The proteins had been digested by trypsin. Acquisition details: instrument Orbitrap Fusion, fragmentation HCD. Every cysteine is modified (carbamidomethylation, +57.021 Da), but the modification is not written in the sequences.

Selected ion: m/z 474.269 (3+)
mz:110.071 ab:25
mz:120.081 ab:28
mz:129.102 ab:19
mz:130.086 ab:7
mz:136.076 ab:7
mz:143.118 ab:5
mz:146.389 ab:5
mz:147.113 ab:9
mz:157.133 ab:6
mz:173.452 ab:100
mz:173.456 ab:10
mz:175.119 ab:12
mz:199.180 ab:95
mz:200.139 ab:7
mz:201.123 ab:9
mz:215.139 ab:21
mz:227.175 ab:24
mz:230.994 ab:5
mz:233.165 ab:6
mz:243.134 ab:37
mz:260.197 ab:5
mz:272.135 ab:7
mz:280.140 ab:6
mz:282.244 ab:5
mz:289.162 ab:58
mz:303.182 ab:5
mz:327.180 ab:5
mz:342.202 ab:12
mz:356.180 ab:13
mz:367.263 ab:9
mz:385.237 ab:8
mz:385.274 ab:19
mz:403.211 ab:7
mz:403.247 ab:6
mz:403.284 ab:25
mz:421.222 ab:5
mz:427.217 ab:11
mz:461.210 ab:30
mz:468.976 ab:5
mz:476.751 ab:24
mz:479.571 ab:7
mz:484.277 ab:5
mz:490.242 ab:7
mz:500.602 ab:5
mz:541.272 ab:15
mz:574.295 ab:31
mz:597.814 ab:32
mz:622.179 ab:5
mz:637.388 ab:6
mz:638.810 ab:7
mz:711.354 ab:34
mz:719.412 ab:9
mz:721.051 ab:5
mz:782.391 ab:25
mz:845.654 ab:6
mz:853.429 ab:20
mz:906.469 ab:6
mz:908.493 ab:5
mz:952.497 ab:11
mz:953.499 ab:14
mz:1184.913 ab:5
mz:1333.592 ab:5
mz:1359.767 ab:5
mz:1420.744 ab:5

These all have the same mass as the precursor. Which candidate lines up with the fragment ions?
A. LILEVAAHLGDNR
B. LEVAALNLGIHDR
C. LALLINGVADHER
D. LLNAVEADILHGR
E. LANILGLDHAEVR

The peptide is LILEVAAHLGDNR (A). Matches among the b and y ions: 14 for A, 4 for B, 1 for C, 3 for D and 1 for E.

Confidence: confident, 99%
Fragment annotation: 175.119 is y1; 289.162 is y2; 461.210 is y4; 574.295 is y5; 711.354 is y6; 356.180 is y6 2+; 782.391 is y7; 853.429 is y8; 427.217 is y8 2+; 952.497 is y9; 476.751 is y9 2+; 541.272 is y10 2+; 597.814 is y11 2+; 227.175 is b2; 272.135 is y2-NH3; 199.180 is a2; 215.139 is internal-LE-CO; 243.134 is internal-LE; 280.140 is internal-AAH; 342.202 is internal-LEV; 110.071 is Imm-H